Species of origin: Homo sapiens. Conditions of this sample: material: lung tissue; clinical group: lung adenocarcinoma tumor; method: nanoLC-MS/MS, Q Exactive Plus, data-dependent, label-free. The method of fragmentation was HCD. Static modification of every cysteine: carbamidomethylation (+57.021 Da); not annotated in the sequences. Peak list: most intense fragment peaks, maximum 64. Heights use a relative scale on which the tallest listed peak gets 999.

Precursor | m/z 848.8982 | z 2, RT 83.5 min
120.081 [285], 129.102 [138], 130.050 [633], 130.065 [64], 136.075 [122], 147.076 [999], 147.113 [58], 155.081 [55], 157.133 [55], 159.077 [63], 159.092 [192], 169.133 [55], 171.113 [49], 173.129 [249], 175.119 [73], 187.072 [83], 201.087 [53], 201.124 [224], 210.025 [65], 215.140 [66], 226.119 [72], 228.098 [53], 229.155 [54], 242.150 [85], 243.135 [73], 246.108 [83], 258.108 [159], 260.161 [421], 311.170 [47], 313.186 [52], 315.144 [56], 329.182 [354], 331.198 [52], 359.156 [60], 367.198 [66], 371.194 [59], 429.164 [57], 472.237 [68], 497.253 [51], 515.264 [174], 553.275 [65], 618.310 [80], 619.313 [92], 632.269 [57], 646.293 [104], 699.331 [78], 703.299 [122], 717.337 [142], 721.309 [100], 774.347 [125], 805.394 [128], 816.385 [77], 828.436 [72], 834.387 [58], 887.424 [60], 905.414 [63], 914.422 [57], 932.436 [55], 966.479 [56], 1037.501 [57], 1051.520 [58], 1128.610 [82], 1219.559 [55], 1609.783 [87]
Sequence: SLQWMAGGTFTGEALQ
Est. probability: 90%
Chemical formula: C75H113N19O24S
Share of listed intensity explained: 69%
Cleavages seen: 12 of 15
Protein: Collagen alpha-1(VI) chain (COL6A1, P12109)
Neutral mass: 1695.782 Da
Order taken from the database: G8-T9, T11-E13
Fragment matches:
mz,ion
120.081,imm F
130.050,y1-NH3
147.076,y1
159.077,internal GT
159.092,imm W
173.129,a2
187.072,internal GE
201.087,internal EA
201.124,b2
242.150,y2-H2O
243.135,y2-NH3
258.108,internal GEA
260.161,y2
311.170,b3-H2O
313.186,y3-H2O
315.144,internal QW
329.182,b3
331.198,y3
359.156,internal TGEA
371.194,internal GEAL
497.253,b4-H2O
515.264,b4
618.310,y6
646.293,b5
699.331,b6-H2O
717.337,b6
774.347,b7
914.422,b9-H2O
932.436,b9
1051.520,y11
1219.559,b12-H2O
1609.783,y15